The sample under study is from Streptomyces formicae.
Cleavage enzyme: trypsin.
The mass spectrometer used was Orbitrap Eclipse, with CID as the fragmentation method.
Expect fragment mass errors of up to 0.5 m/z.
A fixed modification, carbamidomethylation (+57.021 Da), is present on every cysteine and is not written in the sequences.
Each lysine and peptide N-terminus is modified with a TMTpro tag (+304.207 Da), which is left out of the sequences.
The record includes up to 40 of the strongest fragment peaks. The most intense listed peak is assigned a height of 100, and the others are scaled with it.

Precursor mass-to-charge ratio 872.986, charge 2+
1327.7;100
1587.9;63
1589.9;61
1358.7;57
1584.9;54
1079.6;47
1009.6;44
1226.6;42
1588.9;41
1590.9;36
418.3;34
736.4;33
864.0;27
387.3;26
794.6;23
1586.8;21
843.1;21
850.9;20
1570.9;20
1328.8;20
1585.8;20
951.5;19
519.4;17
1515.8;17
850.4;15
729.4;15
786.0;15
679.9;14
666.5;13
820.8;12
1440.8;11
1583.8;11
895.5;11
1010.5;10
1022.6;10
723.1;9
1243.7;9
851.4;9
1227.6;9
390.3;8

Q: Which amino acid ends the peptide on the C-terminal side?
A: Residue: arginine (R).

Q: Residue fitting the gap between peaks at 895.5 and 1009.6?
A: Measured gap 114.1 versus residue mass 114.0: a match to asparagine (N).

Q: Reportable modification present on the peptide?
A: None.

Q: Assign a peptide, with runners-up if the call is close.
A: LTFGATNPHDVLR, 99%

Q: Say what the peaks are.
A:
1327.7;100 y12
1587.9;63 ?
1589.9;61 ?
1358.7;57 b10
1584.9;54 ?
1079.6;47 y10
1009.6;44 b7
1226.6;42 y11
1588.9;41 ?
1590.9;36 ?
418.3;34 b1
736.4;33 y6
864.0;27 p-H2O++
387.3;26 y3
794.6;23 b5
1586.8;21 ?
843.1;21 ?
850.9;20 ?
1570.9;20 b12
1328.8;20 y12 13C
1585.8;20 ?
951.5;19 y8
519.4;17 b2
1515.8;17 ?
850.4;15 y7
729.4;15 b11++
786.0;15 b12++
679.9;14 b10++
666.5;13 b3
820.8;12 ?
1440.8;11 b11-NH3
1583.8;11 ?
895.5;11 b6
1010.5;10 b7 13C
1022.6;10 y9
723.1;9 ?
1243.7;9 b9
851.4;9 ?
1227.6;9 y11 13C
390.3;8 a1

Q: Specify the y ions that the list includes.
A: y3, y6, y7, y8, y9, y10, y11 and y12.

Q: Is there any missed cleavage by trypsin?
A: No missed sites.